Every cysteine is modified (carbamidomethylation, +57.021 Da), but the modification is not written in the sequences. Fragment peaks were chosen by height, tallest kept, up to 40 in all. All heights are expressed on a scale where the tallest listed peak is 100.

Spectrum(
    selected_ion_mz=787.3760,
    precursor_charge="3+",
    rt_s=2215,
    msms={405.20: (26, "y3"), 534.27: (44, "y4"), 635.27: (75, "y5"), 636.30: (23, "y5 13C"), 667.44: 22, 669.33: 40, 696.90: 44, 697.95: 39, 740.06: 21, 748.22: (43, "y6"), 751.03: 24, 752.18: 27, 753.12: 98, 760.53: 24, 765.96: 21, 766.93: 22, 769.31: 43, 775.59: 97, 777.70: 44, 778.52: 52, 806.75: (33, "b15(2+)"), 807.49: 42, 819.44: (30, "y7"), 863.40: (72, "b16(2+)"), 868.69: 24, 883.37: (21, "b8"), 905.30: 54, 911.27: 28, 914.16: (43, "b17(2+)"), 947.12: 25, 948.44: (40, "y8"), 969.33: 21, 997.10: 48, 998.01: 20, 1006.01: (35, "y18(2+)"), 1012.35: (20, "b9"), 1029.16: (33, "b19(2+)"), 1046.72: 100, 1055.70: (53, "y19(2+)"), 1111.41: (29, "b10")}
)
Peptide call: SYVTADFVEVDSVEALTETER, 99%
Chemical formula: C102H158N24O40
Calculated monoisotopic mass: 2359.1067 Da
Matched intensity: 39%
Bond coverage: 12 of 20
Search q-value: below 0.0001
Organism: Eubacterium limosum
Stretches of unproven order: S1-Y2, T4-V8, D11-V13, E20-R21

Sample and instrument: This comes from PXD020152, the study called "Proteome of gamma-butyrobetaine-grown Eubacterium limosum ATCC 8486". Source species: Eubacterium limosum. Sample conditions: strain: ATCC 8486; genome: CP019962.1; material: cells; treatment: gamma-butyrobetaine as growth substrate; dose: 50 mM; medium: defined anaerobic low salt medium. The proteins underwent trypsin digestion. Instrument of acquisition: Orbitrap Fusion. Fragment masses are of low resolution, good to about 0.5 m/z.